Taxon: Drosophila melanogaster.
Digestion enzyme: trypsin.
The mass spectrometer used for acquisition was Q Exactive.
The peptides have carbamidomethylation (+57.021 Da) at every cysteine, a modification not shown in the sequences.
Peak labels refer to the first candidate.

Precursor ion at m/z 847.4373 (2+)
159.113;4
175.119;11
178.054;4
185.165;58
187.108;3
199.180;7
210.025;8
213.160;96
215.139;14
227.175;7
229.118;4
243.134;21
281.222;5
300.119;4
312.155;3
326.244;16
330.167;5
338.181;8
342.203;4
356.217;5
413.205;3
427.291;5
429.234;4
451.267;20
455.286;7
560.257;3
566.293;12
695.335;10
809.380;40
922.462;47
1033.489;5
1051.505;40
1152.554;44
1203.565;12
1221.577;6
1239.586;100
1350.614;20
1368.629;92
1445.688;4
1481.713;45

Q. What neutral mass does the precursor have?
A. With 1.00728 as the proton mass, (m/z − 1.00728) × 2 = 1692.860 Da.

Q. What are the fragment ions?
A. [(175.119, "y1"), (185.165, "a2"), (199.180, "internal LI-CO"), (213.160, "b2"), (215.139, "internal IE-CO"), (227.175, "internal LI"), (229.118, "internal DL"), (243.134, "internal IE"), (312.155, "internal IES-H2O"), (326.244, "b3"), (330.167, "internal IES"), (338.181, "y2"), (356.217, "internal LIE"), (427.291, "a4"), (451.267, "y3"), (455.286, "b4"), (566.293, "y4"), (695.335, "y5"), (809.380, "y6"), (922.462, "y7"), (1033.489, "y8-H2O"), (1051.505, "y8"), (1152.554, "y9"), (1221.577, "y10-H2O"), (1239.586, "y10"), (1350.614, "y11-H2O"), (1368.629, "y11"), (1481.713, "y12")]

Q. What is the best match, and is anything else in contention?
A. VLIESTELNEDLYR - firm

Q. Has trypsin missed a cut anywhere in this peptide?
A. Missed sites: 0.

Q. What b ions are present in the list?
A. b2, b3 and b4.

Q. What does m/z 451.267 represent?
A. The signal at m/z 451.267 is annotated y3: the last 3 residues (LYR), charge 1+.

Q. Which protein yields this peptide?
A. Myosin heavy chain, muscle (Mhc, P05661), residues 743 to 756.